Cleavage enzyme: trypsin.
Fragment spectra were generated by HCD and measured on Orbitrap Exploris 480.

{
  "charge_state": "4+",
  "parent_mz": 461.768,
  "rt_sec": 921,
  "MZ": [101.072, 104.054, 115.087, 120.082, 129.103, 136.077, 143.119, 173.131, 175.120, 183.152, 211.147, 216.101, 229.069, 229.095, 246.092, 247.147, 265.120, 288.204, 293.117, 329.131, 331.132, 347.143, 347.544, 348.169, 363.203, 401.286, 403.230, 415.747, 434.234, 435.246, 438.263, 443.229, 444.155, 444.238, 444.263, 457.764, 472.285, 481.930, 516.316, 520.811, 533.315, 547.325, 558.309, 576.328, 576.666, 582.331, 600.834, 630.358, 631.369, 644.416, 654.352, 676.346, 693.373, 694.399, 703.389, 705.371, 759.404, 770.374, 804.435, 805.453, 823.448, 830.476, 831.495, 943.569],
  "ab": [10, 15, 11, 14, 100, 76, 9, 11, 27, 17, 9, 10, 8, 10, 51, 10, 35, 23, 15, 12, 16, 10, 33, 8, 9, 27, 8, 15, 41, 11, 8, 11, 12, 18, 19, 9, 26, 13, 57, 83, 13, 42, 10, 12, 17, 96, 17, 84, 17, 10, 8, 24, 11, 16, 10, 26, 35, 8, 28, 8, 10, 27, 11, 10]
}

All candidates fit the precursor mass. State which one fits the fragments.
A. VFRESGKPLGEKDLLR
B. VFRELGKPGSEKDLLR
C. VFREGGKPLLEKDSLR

A (VFRESGKPLGEKDLLR). A count of matched b and y ions gives 19 for A, 13 for B and 6 for C.

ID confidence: confident, 99%
Fragment ions: {"imm(F)": 120.082, "y1+": 175.120, "b2+": 247.147, "y2+": 288.204, "y9+++": 347.544, "y3+": 401.286, "y7++": 415.747, "y12+++": 438.263, "y8++": 472.285, "b13+++": 481.930, "y4+": 516.316, "y9++": 520.811, "y14+++": 533.315, "y15+++": 582.331, "b11++": 600.834, "y5+": 644.416, "b6+": 676.346, "b7+": 804.435, "y7+": 830.476, "y8+": 943.569}